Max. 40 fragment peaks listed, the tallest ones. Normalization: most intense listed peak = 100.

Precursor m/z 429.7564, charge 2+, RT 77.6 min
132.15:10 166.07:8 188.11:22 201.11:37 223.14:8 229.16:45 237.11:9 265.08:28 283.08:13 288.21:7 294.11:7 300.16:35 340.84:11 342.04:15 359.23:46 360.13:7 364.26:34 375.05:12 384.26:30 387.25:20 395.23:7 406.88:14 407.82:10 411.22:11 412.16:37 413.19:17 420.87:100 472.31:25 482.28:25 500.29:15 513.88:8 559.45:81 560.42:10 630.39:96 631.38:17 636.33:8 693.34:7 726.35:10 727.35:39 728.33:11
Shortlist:
1. DLASIARL, 99%
Elemental formula: C37H67N11O12
Precursor mass error: +1.4 ppm
Source protein: Thrombospondin-1 (THBS1, P07996)
Residues: 190-197
Species: Homo sapiens
Observed mass: 857.498 Da
Order not fixed by the main ion series: D1-L2
Peak identities: 132.15 y1 | 201.11 a2 | 229.16 b2 | 288.21 y2 | 300.16 b3 | 359.23 y3 | 360.13 y3 isotope | 364.26 b7++ | 387.25 b4 | 420.87 prec-H2O++ | 472.31 y4 | 482.28 b5-H2O | 500.29 b5 | 559.45 y5 | 560.42 y5 isotope | 630.39 y6 | 631.38 y6 isotope | 727.35 b7 | 728.33 b7 isotope

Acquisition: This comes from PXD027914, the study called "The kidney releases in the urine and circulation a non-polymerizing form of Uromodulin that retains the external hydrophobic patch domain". The sample comes from Homo sapiens. Experimental condition: method: Orbitrap Fusion Lumos, chymotrypsin digest, CID. Enzyme used for proteolysis: chymotrypsin. Ion dissociation was performed by CID. Fragment m/z values are accurate only to about 0.5.